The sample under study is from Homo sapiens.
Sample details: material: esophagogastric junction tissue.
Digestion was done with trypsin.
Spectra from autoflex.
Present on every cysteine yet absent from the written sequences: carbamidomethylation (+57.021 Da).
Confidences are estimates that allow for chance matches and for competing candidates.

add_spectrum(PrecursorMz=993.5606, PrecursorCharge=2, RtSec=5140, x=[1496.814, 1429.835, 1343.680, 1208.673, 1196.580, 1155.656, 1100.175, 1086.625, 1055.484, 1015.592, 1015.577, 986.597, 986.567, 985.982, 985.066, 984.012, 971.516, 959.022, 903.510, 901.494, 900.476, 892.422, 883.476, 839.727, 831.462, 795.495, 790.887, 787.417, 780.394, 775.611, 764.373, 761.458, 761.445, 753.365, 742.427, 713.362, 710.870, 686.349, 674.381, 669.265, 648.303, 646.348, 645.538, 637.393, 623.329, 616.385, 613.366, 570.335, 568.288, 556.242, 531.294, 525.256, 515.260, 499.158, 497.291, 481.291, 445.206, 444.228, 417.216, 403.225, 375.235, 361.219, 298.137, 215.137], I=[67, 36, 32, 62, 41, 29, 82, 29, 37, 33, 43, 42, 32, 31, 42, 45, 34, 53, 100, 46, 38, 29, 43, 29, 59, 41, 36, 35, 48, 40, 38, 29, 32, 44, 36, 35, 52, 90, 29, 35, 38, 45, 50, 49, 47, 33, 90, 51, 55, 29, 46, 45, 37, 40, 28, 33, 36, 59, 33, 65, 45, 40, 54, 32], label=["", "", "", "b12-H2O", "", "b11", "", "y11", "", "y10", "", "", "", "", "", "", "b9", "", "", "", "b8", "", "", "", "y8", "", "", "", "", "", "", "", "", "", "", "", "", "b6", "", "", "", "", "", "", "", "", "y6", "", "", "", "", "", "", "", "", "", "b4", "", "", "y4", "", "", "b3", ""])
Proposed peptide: APEFLQTLAIAAFPLGAQK
Reliability: probable
Close rivals: none
Mods: none
Chemical formula: C94H148N22O25
Monoisotopic mass: 1985.0986 Da
Error: +4.1 ppm
Matched intensity: 22%
Protein: WD repeat- and FYVE domain-containing protein 4 (WDFY4, Q6ZS81)
Protein positions: 1817-1835
Species: Homo sapiens
Order taken from the database: A1-E3, L5-Q6, T7-L8, I10-A11, A12-F13, P14-L15, G16-K19